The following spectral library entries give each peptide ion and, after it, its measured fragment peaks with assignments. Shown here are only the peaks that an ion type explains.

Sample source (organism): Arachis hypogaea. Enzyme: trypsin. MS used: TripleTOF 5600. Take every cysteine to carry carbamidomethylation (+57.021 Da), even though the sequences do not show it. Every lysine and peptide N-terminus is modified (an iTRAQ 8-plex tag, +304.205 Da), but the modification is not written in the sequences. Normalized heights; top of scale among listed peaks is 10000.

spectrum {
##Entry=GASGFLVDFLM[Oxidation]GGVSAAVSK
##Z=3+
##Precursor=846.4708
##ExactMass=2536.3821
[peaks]
305.210  1925 cleaved tag | 362.230  1451 b_1 | 375.168  978 internal LM[Oxidation]GG | 433.269  2676 b_2 | 451.312  7017 y_1 | 520.299  2213 b_3 | 538.349  5381 y_2 | 577.323  5405 b_4 | 637.414  3191 y_3 | 708.459  2147 y_4
724.390  10000 b_5 | 837.470  7415 b_6 | 866.523  4836 y_6 | 936.545  2678 b_7 | 1051.564  1378 b_8 | 1079.627  1107 y_9 | 1198.641  1495 b_9 | 1311.730  2859 b_10
}
Reliability: 0.99